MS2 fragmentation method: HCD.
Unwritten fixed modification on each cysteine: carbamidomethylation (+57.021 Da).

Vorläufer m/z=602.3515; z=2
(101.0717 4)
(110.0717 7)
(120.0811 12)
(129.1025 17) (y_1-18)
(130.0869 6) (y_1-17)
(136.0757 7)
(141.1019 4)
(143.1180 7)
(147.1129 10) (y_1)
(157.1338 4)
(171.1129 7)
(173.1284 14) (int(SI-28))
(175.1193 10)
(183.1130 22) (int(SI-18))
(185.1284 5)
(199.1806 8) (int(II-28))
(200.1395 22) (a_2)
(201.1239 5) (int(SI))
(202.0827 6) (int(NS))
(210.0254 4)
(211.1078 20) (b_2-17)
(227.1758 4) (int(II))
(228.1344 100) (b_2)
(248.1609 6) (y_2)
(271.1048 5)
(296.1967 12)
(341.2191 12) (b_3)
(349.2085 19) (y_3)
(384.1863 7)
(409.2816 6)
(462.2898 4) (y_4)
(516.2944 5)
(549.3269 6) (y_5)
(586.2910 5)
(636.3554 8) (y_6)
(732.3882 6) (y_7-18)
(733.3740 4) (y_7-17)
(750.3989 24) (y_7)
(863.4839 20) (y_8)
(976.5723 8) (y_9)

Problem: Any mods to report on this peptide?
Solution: No.

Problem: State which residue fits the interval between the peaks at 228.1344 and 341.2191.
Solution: With a residue mass of 113.0841, leucine or isoleucine (L/I) matches the gap of 113.0847.

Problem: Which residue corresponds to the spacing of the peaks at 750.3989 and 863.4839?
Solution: Observed difference: 113.0850. Matching residue: leucine or isoleucine (L/I). Residue mass: 113.0841.

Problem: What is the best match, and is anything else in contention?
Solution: LNIINSSITTK - very strong, 99%

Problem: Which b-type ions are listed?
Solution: b2 and b3.